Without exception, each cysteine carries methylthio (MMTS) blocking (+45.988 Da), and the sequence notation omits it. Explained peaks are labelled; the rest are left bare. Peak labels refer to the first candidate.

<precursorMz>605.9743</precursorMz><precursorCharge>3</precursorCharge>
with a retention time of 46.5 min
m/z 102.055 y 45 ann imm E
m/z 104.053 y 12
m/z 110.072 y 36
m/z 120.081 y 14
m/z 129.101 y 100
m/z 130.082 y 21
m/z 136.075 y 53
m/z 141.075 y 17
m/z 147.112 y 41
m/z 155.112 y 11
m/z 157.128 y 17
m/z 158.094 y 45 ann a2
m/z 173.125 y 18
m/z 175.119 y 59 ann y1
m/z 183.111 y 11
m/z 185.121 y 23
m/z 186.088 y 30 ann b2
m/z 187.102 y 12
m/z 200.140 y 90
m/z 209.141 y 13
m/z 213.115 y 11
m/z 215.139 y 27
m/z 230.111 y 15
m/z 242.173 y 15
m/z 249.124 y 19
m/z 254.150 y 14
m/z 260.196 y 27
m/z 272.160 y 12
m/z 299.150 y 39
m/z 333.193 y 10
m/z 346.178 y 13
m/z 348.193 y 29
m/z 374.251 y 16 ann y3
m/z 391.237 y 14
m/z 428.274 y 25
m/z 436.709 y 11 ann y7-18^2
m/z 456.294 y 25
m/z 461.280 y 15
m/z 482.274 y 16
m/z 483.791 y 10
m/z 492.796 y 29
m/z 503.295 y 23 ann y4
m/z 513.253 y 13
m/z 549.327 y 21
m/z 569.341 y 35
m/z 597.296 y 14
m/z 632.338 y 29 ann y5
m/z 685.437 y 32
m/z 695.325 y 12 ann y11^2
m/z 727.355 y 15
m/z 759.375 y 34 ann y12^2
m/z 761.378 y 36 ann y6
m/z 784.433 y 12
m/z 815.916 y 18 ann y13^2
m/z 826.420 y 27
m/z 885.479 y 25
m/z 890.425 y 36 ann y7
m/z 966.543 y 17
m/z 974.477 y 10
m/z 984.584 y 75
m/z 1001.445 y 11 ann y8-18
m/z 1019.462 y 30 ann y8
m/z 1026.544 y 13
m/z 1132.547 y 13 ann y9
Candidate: NALKEQLEEEEEAKR
P(correct): 99%
Next best: n/a
Modified residues: none
Theoretical neutral mass: 1814.9010 Da
Intensity explained: 28%
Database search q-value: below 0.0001
Taxon: Gallus gallus
Neutral mass: 1814.901 Da
Order not fixed by the main ion series: N1-A2, E5-Q6, A13-K14

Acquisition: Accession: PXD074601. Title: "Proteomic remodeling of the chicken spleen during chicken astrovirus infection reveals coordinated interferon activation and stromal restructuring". The sample analysed here came from Gallus gallus. For digestion, trypsin was used. These spectra were measured on Q Exactive.